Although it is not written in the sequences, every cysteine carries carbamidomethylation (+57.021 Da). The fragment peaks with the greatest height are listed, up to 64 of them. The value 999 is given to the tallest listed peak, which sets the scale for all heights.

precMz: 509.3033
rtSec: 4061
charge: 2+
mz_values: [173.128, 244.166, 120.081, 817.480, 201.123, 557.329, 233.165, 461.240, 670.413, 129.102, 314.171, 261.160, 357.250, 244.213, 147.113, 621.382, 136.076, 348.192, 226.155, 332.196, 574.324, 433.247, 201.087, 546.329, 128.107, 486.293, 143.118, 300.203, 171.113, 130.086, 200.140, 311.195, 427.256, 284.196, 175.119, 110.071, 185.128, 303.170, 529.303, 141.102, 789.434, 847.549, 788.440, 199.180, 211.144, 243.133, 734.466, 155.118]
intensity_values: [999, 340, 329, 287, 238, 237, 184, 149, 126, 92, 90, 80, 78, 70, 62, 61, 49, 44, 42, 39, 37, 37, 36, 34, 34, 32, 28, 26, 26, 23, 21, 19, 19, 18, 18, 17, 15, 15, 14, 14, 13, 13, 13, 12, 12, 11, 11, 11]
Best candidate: SIFIAELPK
Confidence: firm, 99%
Precursor error: +1.4 ppm
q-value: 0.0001
Protein match: HEAT repeat domain containing protein (EHI_078260, C4M541)
Position in protein: 142-150
Precursor neutral mass: 1016.592 Da
Stretches of unproven order: S1-I2
Assigned peaks: 147.113 = y1, 244.166 = y2, 357.250 = y3, 486.293 = y4, 557.329 = y5, 670.413 = y6, 817.480 = y7, 201.123 = b2, 348.192 = b3, 129.102 = y1-H2O, 130.086 = y1-NH3, 226.155 = y2-H2O, 173.128 = a2, 185.128 = int. IA, 201.087 = int. AE, 211.144 = int. LP, 233.165 = int. IF-CO, 243.133 = int. EL, 261.160 = int. IF, 314.171 = int. IAE, 332.196 = int. FIA, 427.256 = int. IAEL, 461.240 = int. FIAE, 120.081 = imm F

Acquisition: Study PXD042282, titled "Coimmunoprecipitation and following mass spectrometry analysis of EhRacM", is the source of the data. Source organism: Entamoeba histolytica HM-1:IMSS. Sample details: strain: HM-1:IMSS; material: trophozoites; genotype: HA-EhRacM overexpression; treatment: DSP crosslinking; medium: BIS medium; extract: anti-HA co-immunoprecipitation eluate. The protease here was trypsin. Instrument used: Orbitrap Fusion Lumos.